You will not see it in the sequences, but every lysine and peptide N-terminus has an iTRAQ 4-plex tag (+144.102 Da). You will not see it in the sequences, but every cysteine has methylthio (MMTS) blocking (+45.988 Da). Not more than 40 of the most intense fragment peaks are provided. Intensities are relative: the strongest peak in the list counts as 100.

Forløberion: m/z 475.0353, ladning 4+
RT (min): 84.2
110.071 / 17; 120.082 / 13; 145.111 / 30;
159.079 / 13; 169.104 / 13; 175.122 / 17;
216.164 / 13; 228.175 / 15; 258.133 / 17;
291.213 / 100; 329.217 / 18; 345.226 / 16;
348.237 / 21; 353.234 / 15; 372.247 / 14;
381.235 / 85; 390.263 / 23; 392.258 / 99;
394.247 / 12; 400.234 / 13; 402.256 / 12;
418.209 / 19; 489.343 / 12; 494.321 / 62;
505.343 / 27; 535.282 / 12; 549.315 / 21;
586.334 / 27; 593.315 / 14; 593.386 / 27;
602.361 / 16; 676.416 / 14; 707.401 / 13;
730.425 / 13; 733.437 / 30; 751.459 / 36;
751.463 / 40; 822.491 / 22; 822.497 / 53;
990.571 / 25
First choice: VHIVTGAVSAAQNITK (prob. 99%)
Modified residues: only the fixed ones
Chemical formula: C78[13C]6H145N23[15N]2O24
Precursor mass error: +4.5 ppm
Matched intensity: 57%
Cleavages seen: 8 of 15
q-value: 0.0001
Protein match: Cell division protein FtsA (ftsA, A0A2W1K6W7)
Protein positions: 157-172
Species: Acidithiobacillus ferrooxidans
Neutral mass: 1896.112 Da
Residues the ladder does not order: V1-H2, T5-G6, V8-N13
Marked peaks:
ion	m/z
immonium H	110.071
y1	291.213
b2	381.235
y2	392.258
b3	494.321
y3	505.343
b4	593.386
y4-NH3	602.361
b5-H2O	676.416
y5-NH3	730.425
b6-H2O	733.437
b6	751.459
b7	822.497
b9-H2O	990.571

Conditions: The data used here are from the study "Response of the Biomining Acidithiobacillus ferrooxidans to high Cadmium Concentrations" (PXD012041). The sample analysed here came from Acidithiobacillus ferrooxidans ATCC 53993. The sample: strain: ATCC 53993; material: cells; itraq mix: control (114), adapted to 100 mM CdSO4 (115), 60 min shock in 75 mM CdSO4 (116). The digesting enzyme was trypsin. Spectrometer: TripleTOF 5600.